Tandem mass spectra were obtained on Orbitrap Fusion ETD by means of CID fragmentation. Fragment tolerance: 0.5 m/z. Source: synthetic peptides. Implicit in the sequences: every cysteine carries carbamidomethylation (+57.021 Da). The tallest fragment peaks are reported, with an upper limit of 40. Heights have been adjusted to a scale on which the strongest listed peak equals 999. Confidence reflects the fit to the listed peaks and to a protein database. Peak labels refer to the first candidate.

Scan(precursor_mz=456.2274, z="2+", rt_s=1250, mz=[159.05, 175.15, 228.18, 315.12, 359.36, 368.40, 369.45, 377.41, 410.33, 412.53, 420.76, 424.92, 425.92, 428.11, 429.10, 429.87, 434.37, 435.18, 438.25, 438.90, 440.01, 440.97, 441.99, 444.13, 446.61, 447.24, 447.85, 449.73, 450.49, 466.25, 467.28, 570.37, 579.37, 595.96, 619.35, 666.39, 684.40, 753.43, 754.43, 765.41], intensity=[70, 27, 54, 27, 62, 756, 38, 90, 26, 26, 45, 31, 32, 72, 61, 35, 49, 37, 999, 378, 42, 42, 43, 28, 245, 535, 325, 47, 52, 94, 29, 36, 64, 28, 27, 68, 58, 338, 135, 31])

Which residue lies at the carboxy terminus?
Lysine [K].

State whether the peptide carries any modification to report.
None.

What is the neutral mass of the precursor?
Take the m/z, subtract 1.00728, multiply what remains by 2, and you get 910.440 Da.

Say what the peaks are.
y4: 466.25
y5 +L: 579.37
y6 +S: 666.39
y7 +S: 753.43
y7 2+: 377.41
y8 2+ +S: 420.76
b2 +AS: 159.05
b8: 765.41
y7-H2O 2+: 368.40
b3-H2O: 228.18
b4-H2O: 315.12
parent-H2O 2+: 447.24
y4 isotope: 467.28
y7 isotope: 754.43

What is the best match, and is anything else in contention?
ASSSLDGFK
Chance of being right: 0.99

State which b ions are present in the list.
b2 and b8.